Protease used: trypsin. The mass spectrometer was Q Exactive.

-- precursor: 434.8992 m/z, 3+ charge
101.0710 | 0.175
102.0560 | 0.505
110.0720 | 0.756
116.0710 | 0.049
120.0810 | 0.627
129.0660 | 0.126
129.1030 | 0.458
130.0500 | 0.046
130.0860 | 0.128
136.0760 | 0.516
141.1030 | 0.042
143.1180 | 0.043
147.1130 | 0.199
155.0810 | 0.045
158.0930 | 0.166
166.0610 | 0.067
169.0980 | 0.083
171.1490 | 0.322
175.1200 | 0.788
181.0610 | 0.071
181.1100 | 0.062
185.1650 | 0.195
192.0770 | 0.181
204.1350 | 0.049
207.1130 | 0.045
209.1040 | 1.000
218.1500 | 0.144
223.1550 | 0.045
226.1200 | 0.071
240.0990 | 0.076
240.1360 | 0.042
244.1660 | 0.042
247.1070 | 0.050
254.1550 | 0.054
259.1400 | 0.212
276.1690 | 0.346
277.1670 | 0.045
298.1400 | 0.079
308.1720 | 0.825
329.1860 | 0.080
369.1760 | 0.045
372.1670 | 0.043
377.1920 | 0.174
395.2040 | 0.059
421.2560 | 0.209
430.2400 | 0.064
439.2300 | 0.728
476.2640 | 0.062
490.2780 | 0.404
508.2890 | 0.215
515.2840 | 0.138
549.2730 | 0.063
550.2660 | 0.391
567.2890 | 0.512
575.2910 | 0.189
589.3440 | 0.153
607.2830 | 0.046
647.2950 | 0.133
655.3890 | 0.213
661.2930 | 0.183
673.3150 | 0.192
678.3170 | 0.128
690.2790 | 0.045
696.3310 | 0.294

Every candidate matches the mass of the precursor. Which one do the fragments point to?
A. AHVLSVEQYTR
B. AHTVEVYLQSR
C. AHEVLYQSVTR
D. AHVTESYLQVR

Candidate A. Matching the b and y ions to the spectrum gives 9 for A, 2 for B, 4 for C and 3 for D.

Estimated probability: 99%
Assignments: 101.07 [Q immonium], 102.06 [E immonium], 110.07 [H immonium], 136.08 [Y immonium], 158.09 [y1-NH3], 175.12 [y1], 181.11 [a2], 209.10 [b2], 259.14 [y2-NH3], 276.17 [y2], 308.17 [b3], 421.26 [b4], 439.23 [y3], 490.28 [b5-H2O], 508.29 [b5], 549.27 [y4-H2O], 550.27 [y4-NH3], 567.29 [y4], 589.34 [b6-H2O], 678.32 [y5-H2O], 696.33 [y5]